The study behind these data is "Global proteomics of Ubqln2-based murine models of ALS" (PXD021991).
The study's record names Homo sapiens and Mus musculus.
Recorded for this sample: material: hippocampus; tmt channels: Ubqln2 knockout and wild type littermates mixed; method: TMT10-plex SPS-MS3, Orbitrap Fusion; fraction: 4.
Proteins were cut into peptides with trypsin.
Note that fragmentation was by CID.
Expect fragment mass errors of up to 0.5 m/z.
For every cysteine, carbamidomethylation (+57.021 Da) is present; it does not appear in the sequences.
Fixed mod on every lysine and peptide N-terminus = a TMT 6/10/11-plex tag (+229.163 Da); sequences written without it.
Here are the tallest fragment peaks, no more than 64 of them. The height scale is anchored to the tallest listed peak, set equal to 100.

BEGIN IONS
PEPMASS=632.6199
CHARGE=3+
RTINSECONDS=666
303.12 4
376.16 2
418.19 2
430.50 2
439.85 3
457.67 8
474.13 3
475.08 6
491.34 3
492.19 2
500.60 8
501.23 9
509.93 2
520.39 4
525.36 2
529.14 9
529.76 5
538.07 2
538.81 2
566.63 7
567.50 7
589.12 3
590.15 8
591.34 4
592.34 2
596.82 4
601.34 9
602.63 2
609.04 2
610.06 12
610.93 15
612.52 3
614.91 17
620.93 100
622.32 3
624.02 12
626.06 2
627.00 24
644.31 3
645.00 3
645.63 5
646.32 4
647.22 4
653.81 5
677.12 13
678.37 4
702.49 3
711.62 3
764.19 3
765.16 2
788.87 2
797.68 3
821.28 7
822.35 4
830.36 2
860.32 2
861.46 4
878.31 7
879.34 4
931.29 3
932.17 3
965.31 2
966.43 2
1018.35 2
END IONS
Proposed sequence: VDDSPSTSGGSSDGDQR
Certainty: 0.99
Also possible: none
PTMs: only the fixed ones
Molecular formula: C70[13C]4H119N22[15N]O35
Precursor mass error: +1.9 ppm
Explained intensity: 29%
Bonds covered: 11 of 16
Observed mass: 1894.838 Da
Order not shown by the fragments: V1-S4, P5-S6, Q16-R17
Matched peaks:
303.12 → y2
418.19 → y3
475.08 → y4
500.60 → b8-H2O^2+
529.14 → b9-H2O^2+
590.15 → y5
591.34 → y5 iso1
601.34 → b11-H2O^2+
610.06 → b11^2+
646.32 → b4
653.81 → b12^2+
677.12 → y6
764.19 → y7
821.28 → y8
822.35 → y8 iso1
830.36 → b6
878.31 → y9
879.34 → y9 iso1
931.29 → b7
965.31 → y10
1018.35 → b8